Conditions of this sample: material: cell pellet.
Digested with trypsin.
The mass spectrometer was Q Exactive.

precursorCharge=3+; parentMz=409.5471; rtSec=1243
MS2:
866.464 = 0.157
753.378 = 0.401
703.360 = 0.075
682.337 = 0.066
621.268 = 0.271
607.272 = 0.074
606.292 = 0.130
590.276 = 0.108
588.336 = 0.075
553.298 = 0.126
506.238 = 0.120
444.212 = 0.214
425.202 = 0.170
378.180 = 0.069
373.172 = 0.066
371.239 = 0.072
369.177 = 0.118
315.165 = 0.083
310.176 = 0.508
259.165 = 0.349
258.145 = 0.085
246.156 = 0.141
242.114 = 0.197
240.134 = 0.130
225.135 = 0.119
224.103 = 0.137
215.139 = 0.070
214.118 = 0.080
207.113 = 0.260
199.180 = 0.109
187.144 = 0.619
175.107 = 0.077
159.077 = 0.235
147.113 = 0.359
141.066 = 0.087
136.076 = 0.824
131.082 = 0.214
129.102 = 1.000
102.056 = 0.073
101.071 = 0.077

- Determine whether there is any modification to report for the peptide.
  No reportable modification.

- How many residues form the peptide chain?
  11 amino acid residues.

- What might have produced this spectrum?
  TGTTIAEKDYK
Confidence: 0.99
Alternatives: none found

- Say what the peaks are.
  E immonium at 102.06 | y_1-H2O at 129.10 | a_2 at 131.08 | Y immonium at 136.08 | b_2-H2O at 141.07 | y_1 at 147.11 | b_2 at 159.08 | internal TI-CO at 187.14 | internal TI at 215.14 | internal EK-H2O at 240.13 | b_3-H2O at 242.11 | internal EK at 258.15 | y_2 at 310.18 | internal EKD at 373.17 | y_3 at 425.20 | internal AEKD at 444.21 | y_4 at 553.30 | y_5 at 682.34 | y_6 at 753.38 | y_7 at 866.46